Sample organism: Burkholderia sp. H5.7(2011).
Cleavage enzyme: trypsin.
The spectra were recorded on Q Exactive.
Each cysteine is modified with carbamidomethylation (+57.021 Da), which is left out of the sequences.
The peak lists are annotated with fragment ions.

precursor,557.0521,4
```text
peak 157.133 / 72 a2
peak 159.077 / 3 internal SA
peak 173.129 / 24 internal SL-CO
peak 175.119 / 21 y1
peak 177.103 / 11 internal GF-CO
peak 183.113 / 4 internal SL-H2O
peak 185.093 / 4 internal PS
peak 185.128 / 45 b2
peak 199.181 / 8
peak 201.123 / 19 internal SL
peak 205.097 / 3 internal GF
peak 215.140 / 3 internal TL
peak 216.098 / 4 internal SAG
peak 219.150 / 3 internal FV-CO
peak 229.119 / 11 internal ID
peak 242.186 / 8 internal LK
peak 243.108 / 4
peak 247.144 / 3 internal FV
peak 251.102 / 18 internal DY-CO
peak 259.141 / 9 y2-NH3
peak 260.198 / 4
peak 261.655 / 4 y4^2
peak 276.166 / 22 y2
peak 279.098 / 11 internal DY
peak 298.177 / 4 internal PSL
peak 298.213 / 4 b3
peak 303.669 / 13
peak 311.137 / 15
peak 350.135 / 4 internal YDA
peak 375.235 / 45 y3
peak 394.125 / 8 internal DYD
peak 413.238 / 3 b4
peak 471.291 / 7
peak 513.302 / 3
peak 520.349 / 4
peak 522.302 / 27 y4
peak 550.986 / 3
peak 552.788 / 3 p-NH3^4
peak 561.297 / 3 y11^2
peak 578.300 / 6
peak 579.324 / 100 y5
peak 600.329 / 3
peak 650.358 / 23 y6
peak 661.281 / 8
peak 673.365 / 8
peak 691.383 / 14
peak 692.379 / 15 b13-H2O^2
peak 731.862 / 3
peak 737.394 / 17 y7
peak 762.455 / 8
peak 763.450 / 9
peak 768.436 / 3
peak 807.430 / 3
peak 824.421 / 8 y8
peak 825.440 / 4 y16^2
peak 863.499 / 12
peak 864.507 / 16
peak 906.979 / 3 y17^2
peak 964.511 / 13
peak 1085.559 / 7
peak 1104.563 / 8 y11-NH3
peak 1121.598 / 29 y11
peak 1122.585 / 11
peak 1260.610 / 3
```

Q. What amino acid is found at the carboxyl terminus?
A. The residue is arginine (R).

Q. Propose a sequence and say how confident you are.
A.
1. ALIDYDATLKPSLSSAGFVTR (prob. 0.99)

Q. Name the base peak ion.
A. At m/z 579.324: y5, corresponding to the last 5 residues (GFVTR), charge 1+.

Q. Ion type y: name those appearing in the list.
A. y1, y2, y3, y4, y5, y6, y7, y8, y11, y16 and y17.